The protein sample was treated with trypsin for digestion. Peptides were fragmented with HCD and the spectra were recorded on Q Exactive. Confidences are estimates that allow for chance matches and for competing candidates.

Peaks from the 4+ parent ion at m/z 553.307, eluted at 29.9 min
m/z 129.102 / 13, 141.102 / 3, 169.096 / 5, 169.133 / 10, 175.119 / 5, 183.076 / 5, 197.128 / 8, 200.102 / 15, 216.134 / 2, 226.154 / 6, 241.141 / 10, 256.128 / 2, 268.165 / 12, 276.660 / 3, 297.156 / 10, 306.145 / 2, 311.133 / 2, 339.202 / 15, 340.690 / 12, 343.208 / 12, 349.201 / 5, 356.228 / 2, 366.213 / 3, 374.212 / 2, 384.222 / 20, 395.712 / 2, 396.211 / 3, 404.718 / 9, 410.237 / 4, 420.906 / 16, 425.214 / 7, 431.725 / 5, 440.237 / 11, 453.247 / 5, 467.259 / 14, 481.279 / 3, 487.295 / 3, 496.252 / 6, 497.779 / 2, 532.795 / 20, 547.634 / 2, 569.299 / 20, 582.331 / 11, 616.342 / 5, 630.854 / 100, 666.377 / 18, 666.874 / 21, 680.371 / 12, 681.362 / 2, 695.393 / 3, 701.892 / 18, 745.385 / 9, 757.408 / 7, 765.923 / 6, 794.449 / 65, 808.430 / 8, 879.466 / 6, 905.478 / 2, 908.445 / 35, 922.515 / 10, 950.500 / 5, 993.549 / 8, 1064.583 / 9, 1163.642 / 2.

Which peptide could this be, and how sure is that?
#1 KSPAPAQQAAPVAAQPKPEPAR, 99%

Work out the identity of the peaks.
  141.102 int(PA-CO)
  169.096 int(PA)
  169.133 int(PV-CO)
  175.119 y1
  197.128 int(PV)
  200.102 int(AQ)
  216.134 b2
  226.154 int(PK)
  241.141 b5++
  256.128 int(SPA)
  268.165 int(APV)
  276.660 b6++
  297.156 int(PAQ)
  339.202 int(AAPV)
  340.690 b7++
  343.208 y3
  349.201 y6++
  356.228 a4
  366.213 b4-H2O
  384.222 b4
  395.712 b8-H2O++
  404.718 b8++
  420.906 y12+++
  425.214 int(PAQQ)
  431.725 b9-NH3++
  440.237 b9++
  453.247 y8-NH3++
  467.259 int(PVAAQ)
  481.279 b5
  496.252 int(PAQQA)
  532.795 y10++
  569.299 y5
  582.331 y11++
  630.854 y12++
  666.377 y13++
  666.874 y13++ 13C
  680.371 b7
  701.892 y14++
  757.408 b16++
  765.923 y15++
  794.449 y7
  808.430 b8
  879.466 b9
  905.478 y8-NH3
  922.515 y8
  950.500 b10
  993.549 y9
  1064.583 y10
  1163.642 y11

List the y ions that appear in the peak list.
y1, y3, y5, y6, y7, y8, y9, y10, y11, y12, y13, y14 and y15.

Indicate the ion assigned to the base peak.
That peak, m/z 630.854, is y12++: the last 12 residues (PVAAQPKPEPAR), charge 2+.